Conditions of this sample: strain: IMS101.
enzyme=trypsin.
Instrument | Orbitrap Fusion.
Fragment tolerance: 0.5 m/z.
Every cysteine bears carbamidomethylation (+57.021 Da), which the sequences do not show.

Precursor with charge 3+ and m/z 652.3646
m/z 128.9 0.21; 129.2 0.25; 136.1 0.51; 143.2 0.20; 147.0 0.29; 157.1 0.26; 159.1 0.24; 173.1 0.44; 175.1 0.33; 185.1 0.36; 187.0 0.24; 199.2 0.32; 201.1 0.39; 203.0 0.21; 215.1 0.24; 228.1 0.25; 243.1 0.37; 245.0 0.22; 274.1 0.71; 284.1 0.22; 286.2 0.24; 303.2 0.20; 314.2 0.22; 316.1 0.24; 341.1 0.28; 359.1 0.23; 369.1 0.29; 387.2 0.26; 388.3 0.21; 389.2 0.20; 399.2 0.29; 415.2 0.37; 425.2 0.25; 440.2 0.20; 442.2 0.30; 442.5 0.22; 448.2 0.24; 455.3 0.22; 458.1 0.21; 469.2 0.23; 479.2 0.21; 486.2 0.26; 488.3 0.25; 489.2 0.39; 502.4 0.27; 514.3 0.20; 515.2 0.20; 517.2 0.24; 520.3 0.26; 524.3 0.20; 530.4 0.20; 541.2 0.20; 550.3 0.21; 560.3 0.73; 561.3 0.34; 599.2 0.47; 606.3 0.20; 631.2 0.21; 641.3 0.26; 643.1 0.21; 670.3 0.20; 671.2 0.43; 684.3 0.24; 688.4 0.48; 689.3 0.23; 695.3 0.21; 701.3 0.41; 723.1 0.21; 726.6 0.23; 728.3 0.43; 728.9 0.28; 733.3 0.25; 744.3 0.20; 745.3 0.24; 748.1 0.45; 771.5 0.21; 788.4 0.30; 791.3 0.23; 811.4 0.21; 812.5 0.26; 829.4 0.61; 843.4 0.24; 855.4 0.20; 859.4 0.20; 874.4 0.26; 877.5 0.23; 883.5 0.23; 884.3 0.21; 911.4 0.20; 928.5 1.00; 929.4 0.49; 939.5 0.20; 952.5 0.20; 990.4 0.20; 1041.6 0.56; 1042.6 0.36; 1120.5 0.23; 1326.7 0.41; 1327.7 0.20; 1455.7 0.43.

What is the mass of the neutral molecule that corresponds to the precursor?
First m/z − 1.00728, then × 3: 1954.072 Da.

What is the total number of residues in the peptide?
Length: 18 residues.

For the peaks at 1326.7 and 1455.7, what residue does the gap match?
The spacing comes out at 129.0. That corresponds to glutamate (E), residue mass 129.0.

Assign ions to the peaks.
147.0 y1; 388.3 y3; 701.3 y6; 829.4 y7; 415.2 y7++; 928.5 y8; 1041.6 y9; 606.3 y11++; 1326.7 y12; 1455.7 y13; 728.3 y13++; 201.1 b2; 316.1 b3; 387.2 b4; 744.3 b7; 458.1 b9++; 514.3 b10++; 684.3 y6-NH3; 173.1 a2; 811.4 y15-H2O++ or y7-H2O; 929.4 y8 M+1; 1042.6 y9 M+1; 1327.7 y12 M+1

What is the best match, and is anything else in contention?
ISDAIEDGLIVQNQAIKK, 99%

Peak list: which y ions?
y1, y3, y6, y7, y8, y9, y11, y12 and y13.

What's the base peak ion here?
m/z 928.5 corresponds to y8, i.e. the last 8 residues (VQNQAIKK), charge 1+.

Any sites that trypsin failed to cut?
1 skipped, after K17.